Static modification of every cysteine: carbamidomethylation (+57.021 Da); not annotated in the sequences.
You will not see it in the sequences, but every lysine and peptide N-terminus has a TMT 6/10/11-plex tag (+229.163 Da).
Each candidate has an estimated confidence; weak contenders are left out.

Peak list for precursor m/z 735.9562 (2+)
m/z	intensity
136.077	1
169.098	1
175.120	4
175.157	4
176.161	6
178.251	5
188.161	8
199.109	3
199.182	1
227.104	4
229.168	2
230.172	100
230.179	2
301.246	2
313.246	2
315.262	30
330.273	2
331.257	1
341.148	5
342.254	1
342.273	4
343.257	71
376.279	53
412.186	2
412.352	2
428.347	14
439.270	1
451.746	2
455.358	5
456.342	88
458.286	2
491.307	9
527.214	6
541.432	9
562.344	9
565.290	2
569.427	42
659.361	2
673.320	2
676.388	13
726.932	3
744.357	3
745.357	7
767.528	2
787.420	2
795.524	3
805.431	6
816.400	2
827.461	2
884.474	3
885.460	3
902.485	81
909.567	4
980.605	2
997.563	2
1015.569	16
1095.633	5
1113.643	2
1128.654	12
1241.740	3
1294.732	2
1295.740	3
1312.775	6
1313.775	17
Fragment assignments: 376.279 -> y1 +K; 491.307 -> y2 +D; 562.344 -> y3 +A; 676.388 -> y4 +N; 805.431 -> y5 +E; 902.485 -> y6 +P; 451.746 -> y6^2; 1015.569 -> y7 +L; 1128.654 -> y8 +L; 343.257 -> b1 +L; 456.342 -> b2 +L; 569.427 -> b3 +L; 795.524 -> b5 +PE; 909.567 -> b6 +N; 980.605 -> b7 +A; 1095.633 -> b8 +D; 659.361 -> y4-17; 787.420 -> y5-18; 884.474 -> y6-18; 885.460 -> y6-17; 997.563 -> y7-18; 315.262 -> a1; 428.347 -> a2; 541.432 -> a3; 767.528 -> a5; 199.109 -> internal PE-28; 227.104 -> internal PE; 341.148 -> internal PEN; 412.186 -> internal PENA; 527.214 -> internal PENAD; 230.172 -> intact tag
Candidates:
1) LLLPENADK (99%)
Elemental formula: C61[13C]8H117N13[15N]2O19
Share of listed intensity explained: 85%
Bonds covered: 8 of 8
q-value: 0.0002
Protein: D-lactate dehydrogenase (cytochrome) (Dhaf_0707, B8FVY5)

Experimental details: Source organism: Desulfitobacterium hafniense DCB-2. Sample conditions: strain: DCB-2; material: cells; extract: OFF-Gel peptide fraction; fraction: 02. Proteins were proteolysed with trypsin. Spectra were acquired by HCD fragmentation; the instrument was Orbitrap Fusion Lumos.